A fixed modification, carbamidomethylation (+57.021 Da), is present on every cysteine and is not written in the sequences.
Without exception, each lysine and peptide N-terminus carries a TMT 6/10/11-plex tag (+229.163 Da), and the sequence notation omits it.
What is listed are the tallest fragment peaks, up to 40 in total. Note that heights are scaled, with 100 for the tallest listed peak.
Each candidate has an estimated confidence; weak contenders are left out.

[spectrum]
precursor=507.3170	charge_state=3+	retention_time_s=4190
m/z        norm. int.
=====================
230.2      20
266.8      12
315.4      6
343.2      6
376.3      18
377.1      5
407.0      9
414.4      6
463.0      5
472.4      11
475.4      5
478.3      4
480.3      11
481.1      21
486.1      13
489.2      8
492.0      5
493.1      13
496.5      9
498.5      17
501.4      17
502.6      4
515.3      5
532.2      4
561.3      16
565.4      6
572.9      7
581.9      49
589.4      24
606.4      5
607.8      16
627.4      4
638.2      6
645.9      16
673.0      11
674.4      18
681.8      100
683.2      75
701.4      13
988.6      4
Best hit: IAFLQGERK
Certainty: very high, 99%
Other possibilities: n/a
Modified residues: only the fixed ones; Monoisotopic mass: 1518.9288 Da; Precursor mass error: +0.2 ppm; Explained intensity: 28%; Bond coverage: 6 of 8; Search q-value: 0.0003; Precursor neutral mass: 1518.929 Da; Order not shown by the fragments: Q5-E7
Matched peaks: 266.8 = y2^2, 343.2 = b1, 376.3 = y1, 377.1 = y1 13C, 414.4 = b2, 480.3 = y6^2, 501.4 = precursor-H2O^3, 515.3 = y2-NH3, 532.2 = y2, 561.3 = b3, 572.9 = b8^2, 589.4 = y8^2, 674.4 = b4, 701.4 = y4-NH3, 988.6 = b7

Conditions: Source species: Mus musculus. Digestion of the proteins employed trypsin. Fragmentation | CID. The fragment scans are low resolution (about ±0.5 m/z).